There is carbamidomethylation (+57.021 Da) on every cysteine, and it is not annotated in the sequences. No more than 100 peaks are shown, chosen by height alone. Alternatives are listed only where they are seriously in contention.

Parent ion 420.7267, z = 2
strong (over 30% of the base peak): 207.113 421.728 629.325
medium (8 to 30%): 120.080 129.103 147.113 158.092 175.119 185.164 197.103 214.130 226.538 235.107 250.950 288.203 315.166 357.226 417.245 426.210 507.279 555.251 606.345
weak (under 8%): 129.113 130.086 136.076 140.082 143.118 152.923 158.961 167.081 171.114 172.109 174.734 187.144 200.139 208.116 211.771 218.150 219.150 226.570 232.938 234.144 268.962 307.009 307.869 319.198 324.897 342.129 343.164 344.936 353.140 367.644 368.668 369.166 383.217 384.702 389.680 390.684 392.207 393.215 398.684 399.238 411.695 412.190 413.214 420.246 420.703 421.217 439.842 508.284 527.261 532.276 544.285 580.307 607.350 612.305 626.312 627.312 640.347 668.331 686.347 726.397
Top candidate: SFVSTTAK - good, 95%
Mods: none
Molecular formula: C37H61N9O13
Theoretical neutral mass: 839.4389 Da
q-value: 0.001
Precursor neutral mass: 839.439 Da
Ion assignments: 120.080 = imm. F, 129.103 = y1-H2O, 130.086 = y1-NH3, 147.113 = y1, 200.139 = y2-H2O, 207.113 = a2, 208.116 = a2 13C, 218.150 = y2, 235.107 = b2, 319.198 = y3, 507.279 = y5, 508.284 = y5 13C, 606.345 = y6, 607.350 = y6 13C

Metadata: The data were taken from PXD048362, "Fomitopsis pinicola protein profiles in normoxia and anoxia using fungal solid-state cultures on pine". organism=Fomitopsis pinicola. Proteolysis: trypsin. Measurements were performed with Orbitrap Exploris 480 as the instrument.